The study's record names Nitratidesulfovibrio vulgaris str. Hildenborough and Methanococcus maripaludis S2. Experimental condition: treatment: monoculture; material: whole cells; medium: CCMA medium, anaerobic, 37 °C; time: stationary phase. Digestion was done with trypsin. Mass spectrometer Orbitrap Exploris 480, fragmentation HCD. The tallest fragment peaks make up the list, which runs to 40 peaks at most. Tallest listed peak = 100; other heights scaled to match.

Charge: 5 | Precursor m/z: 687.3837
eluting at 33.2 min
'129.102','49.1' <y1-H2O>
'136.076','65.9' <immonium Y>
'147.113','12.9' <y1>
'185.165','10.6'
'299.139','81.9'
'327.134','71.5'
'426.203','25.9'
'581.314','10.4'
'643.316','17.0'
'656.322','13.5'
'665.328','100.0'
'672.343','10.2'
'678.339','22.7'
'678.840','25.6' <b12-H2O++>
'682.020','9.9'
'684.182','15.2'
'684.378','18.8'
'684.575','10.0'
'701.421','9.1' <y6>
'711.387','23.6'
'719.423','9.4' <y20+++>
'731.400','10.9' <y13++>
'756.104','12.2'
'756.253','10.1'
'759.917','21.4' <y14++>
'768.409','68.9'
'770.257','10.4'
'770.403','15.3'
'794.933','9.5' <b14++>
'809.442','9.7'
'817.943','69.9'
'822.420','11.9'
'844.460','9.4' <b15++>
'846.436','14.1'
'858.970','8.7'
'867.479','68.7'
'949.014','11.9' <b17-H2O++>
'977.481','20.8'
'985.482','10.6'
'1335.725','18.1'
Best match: KAEELLDQNVHPTIVVKGYQAAAQKAQELLK (low)